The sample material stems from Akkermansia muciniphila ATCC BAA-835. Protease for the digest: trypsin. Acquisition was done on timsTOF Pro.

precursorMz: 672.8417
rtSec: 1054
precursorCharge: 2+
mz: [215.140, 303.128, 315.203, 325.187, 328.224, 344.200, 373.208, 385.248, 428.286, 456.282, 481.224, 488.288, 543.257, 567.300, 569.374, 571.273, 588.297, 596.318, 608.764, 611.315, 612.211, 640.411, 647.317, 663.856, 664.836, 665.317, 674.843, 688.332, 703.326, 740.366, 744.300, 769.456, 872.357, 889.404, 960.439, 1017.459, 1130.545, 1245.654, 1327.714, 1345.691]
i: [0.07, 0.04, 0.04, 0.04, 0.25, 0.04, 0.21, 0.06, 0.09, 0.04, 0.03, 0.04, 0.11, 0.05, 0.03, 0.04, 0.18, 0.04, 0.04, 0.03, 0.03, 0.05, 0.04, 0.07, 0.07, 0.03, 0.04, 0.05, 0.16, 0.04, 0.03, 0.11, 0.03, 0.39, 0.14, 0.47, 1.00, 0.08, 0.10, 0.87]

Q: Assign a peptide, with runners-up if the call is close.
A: TILGAWDTNPEK
Confidence in the match: 0.99
Alternatives: none close

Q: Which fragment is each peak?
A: {"b2": 215.140, "b3": 328.224, "y3": 373.208, "b4": 385.248, "a5": 428.286, "b5": 456.282, "y5-NH3": 571.273, "y5": 588.297, "y6": 703.326, "y7": 889.404, "y8": 960.439, "y9": 1017.459, "y10": 1130.545}

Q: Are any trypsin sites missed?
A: There are none.

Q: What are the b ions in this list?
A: b2, b3, b4 and b5.

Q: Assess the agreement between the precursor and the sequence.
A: The error is -2.4 ppm relative to the theoretical m/z of 672.8433.

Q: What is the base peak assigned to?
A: Peak at m/z 1130.545, assigned y10: the last 10 residues (LGAWDTNPEK), charge 1+.